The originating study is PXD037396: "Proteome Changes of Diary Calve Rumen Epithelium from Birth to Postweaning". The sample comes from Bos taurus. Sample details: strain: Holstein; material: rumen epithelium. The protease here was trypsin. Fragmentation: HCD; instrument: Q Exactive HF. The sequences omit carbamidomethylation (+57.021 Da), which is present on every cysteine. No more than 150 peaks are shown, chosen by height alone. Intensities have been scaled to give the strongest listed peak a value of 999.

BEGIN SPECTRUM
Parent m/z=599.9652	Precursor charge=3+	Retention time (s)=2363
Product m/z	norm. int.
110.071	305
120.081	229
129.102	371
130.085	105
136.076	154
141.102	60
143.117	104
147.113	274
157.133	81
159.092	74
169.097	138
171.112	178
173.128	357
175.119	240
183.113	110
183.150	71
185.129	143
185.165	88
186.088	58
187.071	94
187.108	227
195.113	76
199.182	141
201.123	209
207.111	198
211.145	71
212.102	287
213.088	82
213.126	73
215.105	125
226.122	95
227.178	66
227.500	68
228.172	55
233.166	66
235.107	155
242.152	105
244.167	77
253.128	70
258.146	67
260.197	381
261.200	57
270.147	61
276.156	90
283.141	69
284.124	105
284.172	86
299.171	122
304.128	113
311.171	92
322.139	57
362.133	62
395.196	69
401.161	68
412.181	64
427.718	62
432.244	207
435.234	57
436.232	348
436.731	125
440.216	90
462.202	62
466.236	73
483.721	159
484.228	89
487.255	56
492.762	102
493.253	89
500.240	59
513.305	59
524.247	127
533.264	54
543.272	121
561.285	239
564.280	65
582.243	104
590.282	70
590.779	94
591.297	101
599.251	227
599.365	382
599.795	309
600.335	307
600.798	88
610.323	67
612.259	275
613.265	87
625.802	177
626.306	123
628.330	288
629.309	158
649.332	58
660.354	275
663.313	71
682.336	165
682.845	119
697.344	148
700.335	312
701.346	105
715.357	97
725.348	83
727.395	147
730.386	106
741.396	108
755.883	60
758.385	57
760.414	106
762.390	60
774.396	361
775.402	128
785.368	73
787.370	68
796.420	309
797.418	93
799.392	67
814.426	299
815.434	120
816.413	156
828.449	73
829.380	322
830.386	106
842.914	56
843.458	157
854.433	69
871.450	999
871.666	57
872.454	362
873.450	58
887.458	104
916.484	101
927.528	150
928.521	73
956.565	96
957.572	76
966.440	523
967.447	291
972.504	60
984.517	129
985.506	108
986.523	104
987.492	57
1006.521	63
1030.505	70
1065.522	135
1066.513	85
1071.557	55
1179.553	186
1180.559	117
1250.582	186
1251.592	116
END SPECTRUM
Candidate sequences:
#1 LSSFLANVHEAYYQR: 99%
Elemental formula: C82H120N22O24; Monoisotopic mass: 1796.8846 Da; Precursor error: -6.0 ppm; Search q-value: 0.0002; Organism: Bos taurus; Order not shown by the fragments: Y13-Q14
Assignments: 110.071 imm H | 120.081 imm F | 136.076 imm Y | 173.128 a2 | 175.119 y1 | 183.113 b2-H2O | 201.123 b2 | 270.147 b3-H2O | 299.171 int(LAN) | 304.128 int(SSF-H2O) | 322.139 int(SSF) | 466.236 y3 | 483.721 y7^2+ | 524.247 y8-H2O^2+ | 533.264 y8^2+ | 590.282 y9^2+ | 590.779 y9^2+ 13C | 625.802 y10^2+ | 626.306 y10^2+ 13C | 629.309 y4 | 682.336 y11^2+ | 700.335 y5 | 755.883 y12^2+ | 799.392 y13^2+ | 829.380 y6 | 830.386 y6 13C | 842.914 y14^2+ | 966.440 y7 | 967.447 y7 13C | 1065.522 y8 | 1179.553 y9 | 1180.559 y9 13C | 1250.582 y10 | 1251.592 y10 13C
Probable second peptide in the scan: VKGEVDVSLPNVEGDLK (3+, m/z 599.99): 147.113 y1 | 228.172 b2 | 260.197 y2 | 432.244 y4 | 513.305 b5 | 561.285 y5 | 628.330 b6 | 660.354 y6 | 727.395 b7 | 774.396 y7 | 814.426 b8 | 871.450 y8